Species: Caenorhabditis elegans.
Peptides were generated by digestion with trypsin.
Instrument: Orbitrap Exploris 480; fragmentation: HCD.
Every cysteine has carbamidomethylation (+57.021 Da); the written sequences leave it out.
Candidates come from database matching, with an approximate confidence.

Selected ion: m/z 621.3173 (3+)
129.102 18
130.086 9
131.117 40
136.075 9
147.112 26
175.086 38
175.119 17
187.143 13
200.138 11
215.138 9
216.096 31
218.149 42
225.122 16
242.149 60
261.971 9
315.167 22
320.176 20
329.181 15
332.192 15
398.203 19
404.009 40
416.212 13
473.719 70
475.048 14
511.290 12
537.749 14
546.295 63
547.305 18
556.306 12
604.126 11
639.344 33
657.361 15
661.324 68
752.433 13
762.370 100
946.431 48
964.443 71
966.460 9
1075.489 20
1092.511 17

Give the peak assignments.
y1 at 175.119, TL-CO internal at 187.143, TL internal at 215.138, QS internal at 216.096, b2-NH3 at 225.122, b2 at 242.149, SQV internal at 315.167, b3 at 329.181, SQVT internal at 416.212, y8-H2O 2+ at 473.719, y9-H2O 2+ at 537.749, y5 at 546.295, b5 at 556.306, b6-H2O at 639.344, b6 at 657.361, y6 at 661.324, b7-H2O at 752.433, y7 at 762.370, y8-H2O at 946.431, y8 at 964.443, y9 at 1092.511

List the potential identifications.
LQSQVTLQW(ox)TDGNTVR 90%